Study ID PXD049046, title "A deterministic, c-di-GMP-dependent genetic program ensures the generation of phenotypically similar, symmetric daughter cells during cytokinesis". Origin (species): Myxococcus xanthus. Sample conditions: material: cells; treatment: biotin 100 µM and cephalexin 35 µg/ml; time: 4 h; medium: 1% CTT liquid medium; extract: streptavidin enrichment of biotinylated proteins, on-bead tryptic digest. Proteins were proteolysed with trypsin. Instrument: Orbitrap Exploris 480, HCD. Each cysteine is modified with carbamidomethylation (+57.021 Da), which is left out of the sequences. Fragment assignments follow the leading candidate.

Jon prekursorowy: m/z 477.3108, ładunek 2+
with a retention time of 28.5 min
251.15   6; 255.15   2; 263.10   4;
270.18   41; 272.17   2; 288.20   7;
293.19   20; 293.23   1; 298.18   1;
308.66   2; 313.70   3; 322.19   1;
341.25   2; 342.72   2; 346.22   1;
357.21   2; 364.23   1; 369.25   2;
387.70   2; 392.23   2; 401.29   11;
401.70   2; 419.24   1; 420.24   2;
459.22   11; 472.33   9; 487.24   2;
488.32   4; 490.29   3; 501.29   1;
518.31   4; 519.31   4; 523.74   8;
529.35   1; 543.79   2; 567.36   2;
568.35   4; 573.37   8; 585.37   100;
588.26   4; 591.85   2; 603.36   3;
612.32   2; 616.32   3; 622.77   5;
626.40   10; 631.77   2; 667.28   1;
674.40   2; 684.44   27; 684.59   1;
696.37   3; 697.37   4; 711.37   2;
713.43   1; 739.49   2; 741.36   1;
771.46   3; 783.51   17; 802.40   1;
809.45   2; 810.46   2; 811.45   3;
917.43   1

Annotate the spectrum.
288.20 is y2, 401.29 is y3, 488.32 is y4, 585.37 is y5, 293.19 is y5^2, 684.44 is y6, 342.72 is y6^2, 783.51 is y7, 270.18 is b3, 369.25 is b4, 567.36 is y5-18, 568.35 is y5-17, 341.25 is a4, 298.18 is internal PSL

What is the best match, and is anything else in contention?
- GLVVPSLLR - 99%
Probable second peptide in the scan: HILHDWDEESATAILR/4 at m/z 477.24, with 251.15 is b2, 364.23 is b3, 472.33 is y4, 501.29 is b4, 573.37 is y5, 616.32 is b5, 802.40 is b6, 917.43 is b7